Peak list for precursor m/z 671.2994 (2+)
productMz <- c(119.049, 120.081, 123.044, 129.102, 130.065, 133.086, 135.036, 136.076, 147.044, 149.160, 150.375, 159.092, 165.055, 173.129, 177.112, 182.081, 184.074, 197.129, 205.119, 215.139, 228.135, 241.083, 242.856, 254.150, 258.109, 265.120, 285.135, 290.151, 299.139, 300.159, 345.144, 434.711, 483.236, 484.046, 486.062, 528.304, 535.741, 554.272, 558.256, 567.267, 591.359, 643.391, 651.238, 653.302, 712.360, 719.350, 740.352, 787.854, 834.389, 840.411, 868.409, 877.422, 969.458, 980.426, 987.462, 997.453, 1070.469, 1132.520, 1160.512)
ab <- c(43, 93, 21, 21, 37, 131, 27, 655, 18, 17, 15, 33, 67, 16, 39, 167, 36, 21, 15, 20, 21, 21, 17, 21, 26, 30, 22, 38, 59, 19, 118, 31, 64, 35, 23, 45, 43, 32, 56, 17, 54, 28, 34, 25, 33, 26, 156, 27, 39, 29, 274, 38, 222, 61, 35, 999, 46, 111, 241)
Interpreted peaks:
y1: 182.081
y2: 345.144
b3: 483.236
b4: 554.272
b5: 740.352
b6: 868.409
b6++: 434.711
b7: 997.453
b8: 1160.512
b7-NH3: 980.426
a2: 299.139
a5: 712.360
a6: 840.411
a7: 969.458
a8: 1132.520
int(QE): 258.109
imm Y: 136.076
imm W: 159.092
Best match: YYRAWQEYY
Estimated confidence: 0.99
Could also be: none in contention
Monoisotopic mass: 1340.5826 Da
Mass error: +1.2 ppm
Cleavages seen: 6 of 8
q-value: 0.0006
Protein: Probable ATP-dependent RNA helicase DDX20 (DDX20, Q9UHI6)
Species: Homo sapiens
Order not fixed by the main ion series: Y1-R3

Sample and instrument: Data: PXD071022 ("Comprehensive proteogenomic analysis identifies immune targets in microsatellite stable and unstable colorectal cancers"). Organism(s): Homo sapiens. Recorded for this sample: material: primary tumor tissue (colon); clinical group: colorectal adenocarcinoma; extract: HLA class I peptides (W6/32 immunoprecipitation). These are peptides measured without any protease digest. Spectrometer: Orbitrap Ascend.